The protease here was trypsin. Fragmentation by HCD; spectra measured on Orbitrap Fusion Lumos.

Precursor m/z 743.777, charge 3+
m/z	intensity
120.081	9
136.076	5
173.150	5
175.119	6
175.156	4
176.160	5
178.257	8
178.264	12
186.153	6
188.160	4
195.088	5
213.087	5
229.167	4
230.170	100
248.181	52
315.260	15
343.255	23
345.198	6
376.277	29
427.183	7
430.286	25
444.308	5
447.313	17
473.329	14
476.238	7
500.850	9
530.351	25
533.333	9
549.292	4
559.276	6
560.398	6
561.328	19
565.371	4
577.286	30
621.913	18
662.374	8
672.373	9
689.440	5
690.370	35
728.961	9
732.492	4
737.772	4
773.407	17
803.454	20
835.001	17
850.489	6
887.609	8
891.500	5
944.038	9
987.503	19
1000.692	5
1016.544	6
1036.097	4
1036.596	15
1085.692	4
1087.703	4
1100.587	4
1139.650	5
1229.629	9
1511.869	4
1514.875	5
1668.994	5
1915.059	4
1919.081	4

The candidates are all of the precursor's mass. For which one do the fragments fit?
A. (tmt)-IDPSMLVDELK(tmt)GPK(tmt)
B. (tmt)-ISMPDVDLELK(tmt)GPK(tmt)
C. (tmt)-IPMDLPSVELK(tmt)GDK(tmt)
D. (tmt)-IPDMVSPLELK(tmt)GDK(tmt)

Which one? B, (tmt)-ISMPDVDLELK(tmt)GPK(tmt). b and y ion matches: 15 for A, 21 for B, 3 for C and 3 for D.

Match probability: 0.99
Interpreted peaks: {"internal PD": 213.087, "intact tag": 230.170, "a1": 315.260, "b1": 343.255, "y1": 376.277, "internal PDVD": 427.183, "b2": 430.286, "y4^2": 444.308, "y2": 473.329, "y5^2": 500.850, "y3": 530.351, "a3": 533.333, "b3": 561.328, "y6^2": 565.371, "y7^2": 621.913, "y9^2": 728.961, "precursor-H2O^3": 737.772, "b5": 773.407, "y11^2": 835.001, "b11^2": 850.489, "y4": 887.609, "y13^2": 944.038, "b7": 987.503, "y5": 1000.692, "b8": 1100.587, "b9": 1229.629, "y11": 1668.994}